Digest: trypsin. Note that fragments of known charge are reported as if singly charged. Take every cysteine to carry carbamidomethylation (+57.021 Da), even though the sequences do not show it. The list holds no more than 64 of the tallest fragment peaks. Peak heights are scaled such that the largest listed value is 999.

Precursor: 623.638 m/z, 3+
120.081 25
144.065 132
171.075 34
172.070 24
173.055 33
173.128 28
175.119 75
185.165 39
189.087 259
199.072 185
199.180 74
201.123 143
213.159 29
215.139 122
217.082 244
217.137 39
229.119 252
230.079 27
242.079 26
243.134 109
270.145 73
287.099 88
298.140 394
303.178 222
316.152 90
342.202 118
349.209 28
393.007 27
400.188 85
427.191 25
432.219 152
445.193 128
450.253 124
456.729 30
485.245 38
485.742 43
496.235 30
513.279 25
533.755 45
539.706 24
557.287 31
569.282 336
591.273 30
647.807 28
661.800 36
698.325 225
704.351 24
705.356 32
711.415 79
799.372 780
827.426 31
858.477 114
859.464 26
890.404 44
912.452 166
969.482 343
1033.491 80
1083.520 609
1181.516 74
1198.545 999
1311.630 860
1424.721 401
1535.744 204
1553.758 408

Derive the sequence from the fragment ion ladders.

The neutral mass of the precursor (m/z 623.638, 3+) is 1867.892 Da.

y series, C-terminal end first, starting from the mass of water plus a proton (19.018):
y1 175.119: +156.101 = R
y2 303.178: +128.059 = Q
y3 432.219: +129.041 = E
y4 569.282: +137.063 = H
y5 698.325: +129.043 = E
y6 799.372: +101.047 = T
y7 912.452: +113.080 = L/I
y8 969.482: +57.030 = G
y9 1083.520: +114.038 = N
y10 1198.545: +115.025 = D
y11 1311.630: +113.085 = L/I
y12 1424.721: +113.091 = L/I
y13 1553.758: +129.037 = E
Final y -> MH+: 315.14 = perhaps E + W (order unknown)

The b-ion series, read from the N-terminus, with a start of 1.007 (one proton):
b2 217.082: +216.075 = perhaps D + T, or E + S (order unknown)
b3 316.152: +99.070 = V
b4 445.193: +129.041 = E

Reading, N- to C-terminus: [216.075 Da]VELLDNGLTEHEQR (unresolved stretches are given as masses). Leu and Ile weigh the same, so both are written L.

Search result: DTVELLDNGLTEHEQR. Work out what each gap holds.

216.075 Da is DT, whose residues add up to 216.075.
Peptide mass: 1867.891 Da (calculated).

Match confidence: almost certain
Assigned peaks: y1 = 175.119 | y2 = 303.178 | y3 = 432.219 | y4 = 569.282 | y5 = 698.325 | y6 = 799.372 | y6^2+ = 400.188 | y7 = 912.452 | y7^2+ = 456.729 | y8 = 969.482 | y8^2+ = 485.245 | y9 = 1083.520 | y10 = 1198.545 | y11 = 1311.630 | y12 = 1424.721 | y13 = 1553.758 | b2 = 217.082 | b3 = 316.152 | b4 = 445.193 | y9-NH3^2+ = 533.755 | y10-NH3 = 1181.516 | y10-NH3^2+ = 591.273 | y11-NH3^2+ = 647.807 | y12-NH3^2+ = 704.351 | y13-H2O = 1535.744 | b2-H2O = 199.072 | b3-H2O = 298.140 | a2 = 189.087 | int(NG) = 172.070 | int(TV-CO) = 173.128 | int(TV) = 201.123 | int(LT) = 215.139 | int(VE) = 229.119 | int(DN) = 230.079 | int(EL) = 243.134 | int(DNG) = 287.099 | int(VEL) = 342.202 | y8^2+ M+1 = 485.742